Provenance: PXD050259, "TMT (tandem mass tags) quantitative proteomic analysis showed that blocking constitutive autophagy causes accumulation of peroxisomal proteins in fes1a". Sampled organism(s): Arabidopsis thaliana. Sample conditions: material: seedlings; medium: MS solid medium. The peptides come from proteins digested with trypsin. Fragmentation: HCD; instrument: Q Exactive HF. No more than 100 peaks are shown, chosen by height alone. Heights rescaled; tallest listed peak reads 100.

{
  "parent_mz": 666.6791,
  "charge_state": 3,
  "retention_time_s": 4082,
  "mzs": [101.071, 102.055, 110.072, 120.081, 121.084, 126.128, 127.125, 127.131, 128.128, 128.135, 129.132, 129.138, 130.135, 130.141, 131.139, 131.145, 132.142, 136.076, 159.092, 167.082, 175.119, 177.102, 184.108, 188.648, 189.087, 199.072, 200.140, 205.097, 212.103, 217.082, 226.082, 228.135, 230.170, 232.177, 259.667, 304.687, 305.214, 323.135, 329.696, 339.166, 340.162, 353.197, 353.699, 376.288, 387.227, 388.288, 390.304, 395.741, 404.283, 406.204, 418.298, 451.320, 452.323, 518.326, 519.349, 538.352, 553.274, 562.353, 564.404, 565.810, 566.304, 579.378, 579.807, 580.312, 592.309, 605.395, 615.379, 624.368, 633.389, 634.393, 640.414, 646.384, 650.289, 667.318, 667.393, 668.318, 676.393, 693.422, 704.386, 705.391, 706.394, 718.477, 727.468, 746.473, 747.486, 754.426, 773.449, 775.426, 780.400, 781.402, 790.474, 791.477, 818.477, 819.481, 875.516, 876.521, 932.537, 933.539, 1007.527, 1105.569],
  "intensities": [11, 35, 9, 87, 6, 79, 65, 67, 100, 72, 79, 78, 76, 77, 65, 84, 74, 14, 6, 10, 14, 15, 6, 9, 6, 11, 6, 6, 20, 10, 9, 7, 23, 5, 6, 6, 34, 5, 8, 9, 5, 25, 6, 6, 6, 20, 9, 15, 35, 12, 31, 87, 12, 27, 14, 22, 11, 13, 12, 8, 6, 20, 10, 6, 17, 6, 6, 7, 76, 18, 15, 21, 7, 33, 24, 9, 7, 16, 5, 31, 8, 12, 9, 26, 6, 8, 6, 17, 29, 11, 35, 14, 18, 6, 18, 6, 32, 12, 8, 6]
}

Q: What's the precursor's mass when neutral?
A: With 1.00728 as the proton mass, (m/z − 1.00728) × 3 = 1997.015 Da.

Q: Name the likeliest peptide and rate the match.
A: [TMTpro]-VNQESENLLNFGSSR
Reliability: 99%
Other contenders: none found

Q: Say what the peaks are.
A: tag reporter 128.128; imm F 120.081; tag reporter 131.145; tag reporter 129.132; tag reporter 126.128; tag reporter 129.138; tag reporter 130.141; tag reporter 130.135; tag reporter 132.142; tag reporter 128.135; tag reporter 127.131; tag reporter 131.139; tag reporter 127.125; imm E 102.055; b1 404.283; intact tag 305.214; y7 780.400; b2 518.326; b3 646.384; b4 775.426; y1 175.119; y4 406.204; y7 isotope 781.402; y5 553.274; imm Q 101.071; y9 1007.527; y6-NH3 650.289; a1 376.288; imm F isotope 121.084

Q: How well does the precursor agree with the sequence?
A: Calculation gives m/z 666.6786, hence an error of +0.8 ppm.

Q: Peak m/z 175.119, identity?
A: m/z 175.119 is labelled y1, which refers to the last residue (R), charge 1+.